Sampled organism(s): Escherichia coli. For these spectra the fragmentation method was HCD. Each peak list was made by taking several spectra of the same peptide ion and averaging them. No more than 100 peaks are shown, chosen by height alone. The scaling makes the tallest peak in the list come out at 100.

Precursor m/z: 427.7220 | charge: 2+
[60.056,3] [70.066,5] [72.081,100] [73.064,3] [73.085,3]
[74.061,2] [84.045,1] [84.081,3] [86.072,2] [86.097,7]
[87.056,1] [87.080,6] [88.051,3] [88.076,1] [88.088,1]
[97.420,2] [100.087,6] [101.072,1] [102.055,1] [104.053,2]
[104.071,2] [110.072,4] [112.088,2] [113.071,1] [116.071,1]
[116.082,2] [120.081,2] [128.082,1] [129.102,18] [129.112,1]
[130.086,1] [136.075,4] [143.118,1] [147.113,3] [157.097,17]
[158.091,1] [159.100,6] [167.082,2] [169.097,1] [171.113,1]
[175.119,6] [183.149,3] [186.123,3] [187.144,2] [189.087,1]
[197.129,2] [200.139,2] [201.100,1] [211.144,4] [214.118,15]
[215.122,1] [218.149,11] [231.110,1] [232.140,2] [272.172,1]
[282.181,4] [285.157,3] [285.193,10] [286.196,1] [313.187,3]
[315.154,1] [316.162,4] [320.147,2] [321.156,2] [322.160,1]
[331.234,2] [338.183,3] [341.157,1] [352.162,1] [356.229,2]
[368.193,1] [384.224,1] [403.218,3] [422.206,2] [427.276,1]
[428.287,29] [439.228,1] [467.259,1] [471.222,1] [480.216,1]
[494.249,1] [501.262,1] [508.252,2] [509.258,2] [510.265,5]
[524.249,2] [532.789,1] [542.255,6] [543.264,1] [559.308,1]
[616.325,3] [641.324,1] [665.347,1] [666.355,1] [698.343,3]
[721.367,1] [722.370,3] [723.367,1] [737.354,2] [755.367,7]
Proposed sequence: VGGVATY[+31.9898]R 0.99
Molecular formula: C36H59N11O13
Monoisotopic mass: 853.4294 Da
Protein: Outer membrane porin F (ompF, P02931)
Protein positions: 155-162
Species: Escherichia coli
Explained peaks:
immonium V	72.081
immonium V iso1	73.085
immonium T	74.061
immonium R-NH3	112.088
a2	129.102
immonium R	129.112
immonium Y	136.075
int VA-CO	143.118
b2	157.097
y1-NH3	158.091
int VA	171.113
y1	175.119
a3	186.123
b3	214.118
b3 iso1	215.122
int GGVA	285.157
a4	285.193
a4 iso1	286.196
b4	313.187
y2-H2O	352.162
a5	356.229
b5	384.224
b6-H2O	467.259
y3	471.222
y4-H2O	524.249
y4	542.255
y4 iso1	543.264
y5	641.324
y6	698.343
y7-H2O	737.354
y7	755.367